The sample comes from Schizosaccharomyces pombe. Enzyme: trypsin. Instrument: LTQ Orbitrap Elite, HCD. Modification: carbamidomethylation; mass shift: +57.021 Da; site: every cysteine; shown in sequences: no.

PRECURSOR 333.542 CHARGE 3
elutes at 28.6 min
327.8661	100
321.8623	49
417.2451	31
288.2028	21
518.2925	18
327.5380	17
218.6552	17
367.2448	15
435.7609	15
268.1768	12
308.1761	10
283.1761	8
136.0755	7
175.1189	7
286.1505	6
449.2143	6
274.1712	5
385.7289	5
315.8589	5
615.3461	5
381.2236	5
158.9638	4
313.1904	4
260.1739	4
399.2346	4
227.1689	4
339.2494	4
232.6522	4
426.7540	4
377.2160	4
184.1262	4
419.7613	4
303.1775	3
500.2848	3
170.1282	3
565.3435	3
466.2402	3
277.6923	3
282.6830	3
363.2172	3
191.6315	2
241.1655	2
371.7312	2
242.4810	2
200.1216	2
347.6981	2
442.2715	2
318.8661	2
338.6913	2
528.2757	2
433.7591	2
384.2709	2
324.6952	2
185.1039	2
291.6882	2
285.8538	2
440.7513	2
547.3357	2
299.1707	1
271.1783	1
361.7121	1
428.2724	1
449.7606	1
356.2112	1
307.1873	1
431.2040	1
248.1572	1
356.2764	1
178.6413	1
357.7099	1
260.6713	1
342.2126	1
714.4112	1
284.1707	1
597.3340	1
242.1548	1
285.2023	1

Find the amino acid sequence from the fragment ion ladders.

For the precursor at m/z 333.542 in charge state 3+, the neutral mass is 997.604 Da.

y series from the C-terminal end, starting value H2O + H+ (19.018):
y1 175.1189: +156.1011 = R
y2 288.2028: +113.0839 = L/I
y3 417.2451: +129.0423 = E
y4 518.2925: +101.0474 = T
y5 615.3461: +97.0536 = P
y6 714.4112: +99.0651 = V
From the final y ion to the full peptide (MH+): 284.20 = a gap that may be K + R (this step gives no order)

b series, N-terminal end first, starting from the mass of a proton (1.007):
b2 285.2023: +284.1950 = a gap that may be K + R (this step gives no order)
b3 384.2709: +99.0686 = V

These singly charged ions give only part of the sequence: <gap 284.1950>VPTELR. Mass does not tell L from I, so L stands for either.

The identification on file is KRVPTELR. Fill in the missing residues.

Gap 284.1950 -> KR (284.196)
The peptide's calculated mass is 997.603 Da.

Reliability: very strong, 99%
Matched peaks:
175.1189,y1 +R
288.2028,y2 +L
417.2451,y3 +E
518.2925,y4 +T
615.3461,y5 +P
308.1761,y5(2+)
714.4112,y6 +V
357.7099,y6(2+)
435.7609,y7(2+) +R
285.2023,b2 +KR
384.2709,b3 +V
241.1655,b4(2+) +P
291.6882,b5(2+) +T
356.2112,b6(2+) +E
271.1783,y2-NH3
399.2346,y3-H2O
200.1216,y3-H2O(2+)
500.2848,y4-H2O
597.3340,y5-H2O
299.1707,y5-H2O(2+)
426.7540,y7-H2O(2+)
268.1768,b2-NH3
367.2448,b3-NH3
184.1262,b3-NH3(2+)
232.6522,b4-NH3(2+)
565.3435,b5-NH3
282.6830,b5-H2O(2+)
283.1761,b5-NH3(2+)
347.6981,b6-NH3(2+)
356.2764,a3
327.5380,precursor-H2O(3+)
327.8661,precursor-NH3(3+)